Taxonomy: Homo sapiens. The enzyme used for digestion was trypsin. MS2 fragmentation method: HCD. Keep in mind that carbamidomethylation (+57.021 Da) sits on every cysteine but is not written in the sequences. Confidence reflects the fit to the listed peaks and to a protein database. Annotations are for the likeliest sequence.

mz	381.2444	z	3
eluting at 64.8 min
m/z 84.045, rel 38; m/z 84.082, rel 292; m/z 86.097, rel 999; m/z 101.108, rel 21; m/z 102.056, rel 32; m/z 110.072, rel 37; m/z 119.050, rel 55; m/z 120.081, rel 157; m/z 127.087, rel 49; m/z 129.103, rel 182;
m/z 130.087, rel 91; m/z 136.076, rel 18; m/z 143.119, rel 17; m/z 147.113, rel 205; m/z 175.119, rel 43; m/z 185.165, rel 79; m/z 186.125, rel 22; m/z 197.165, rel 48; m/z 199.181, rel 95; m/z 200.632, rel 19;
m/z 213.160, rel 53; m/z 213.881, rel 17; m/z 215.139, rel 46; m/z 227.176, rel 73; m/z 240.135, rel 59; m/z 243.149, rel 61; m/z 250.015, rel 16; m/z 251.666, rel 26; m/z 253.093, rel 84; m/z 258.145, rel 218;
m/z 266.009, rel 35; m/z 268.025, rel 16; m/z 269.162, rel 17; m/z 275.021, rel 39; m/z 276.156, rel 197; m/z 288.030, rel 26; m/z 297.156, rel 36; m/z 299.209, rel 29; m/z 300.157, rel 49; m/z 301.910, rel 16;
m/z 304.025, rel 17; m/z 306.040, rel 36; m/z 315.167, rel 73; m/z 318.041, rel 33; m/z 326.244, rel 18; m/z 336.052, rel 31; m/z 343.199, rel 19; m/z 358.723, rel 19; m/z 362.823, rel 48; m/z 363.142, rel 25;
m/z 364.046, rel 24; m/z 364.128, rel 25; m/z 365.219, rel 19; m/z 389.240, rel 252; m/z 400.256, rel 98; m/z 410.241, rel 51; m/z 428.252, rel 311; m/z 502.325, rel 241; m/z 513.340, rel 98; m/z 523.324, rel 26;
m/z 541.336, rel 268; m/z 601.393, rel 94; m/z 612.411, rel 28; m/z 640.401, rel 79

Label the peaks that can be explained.
imm. L/I 86.097
b4 428.252
imm. K-NH3 84.082
b5 541.336
y3 389.240
y4 502.325
y2-H2O 258.145
y1 147.113
y2 276.156
y1-H2O 129.103
a4 400.256
a5 513.340
int. IL-CO 199.181
y5 601.393
y1-NH3 130.087
int. LV-CO 185.165
b6 640.401
int. IL 227.176
b3 315.167
y4-NH3^2 243.149
int. LV 213.160
b4-H2O 410.241
int. GEI 300.157
imm. E-H2O 84.045
b3-H2O 297.156
imm. E 102.056
a6 612.411
y4^2 251.666
b5-H2O 523.324
b2 186.125
a1 101.108
int. ILV 326.244

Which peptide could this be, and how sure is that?
KGEILVIIEK
Assignment confidence: 90%
Could also be: none in contention

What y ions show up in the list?
y1, y2, y3, y4 and y5.

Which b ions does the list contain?
b2, b3, b4, b5 and b6.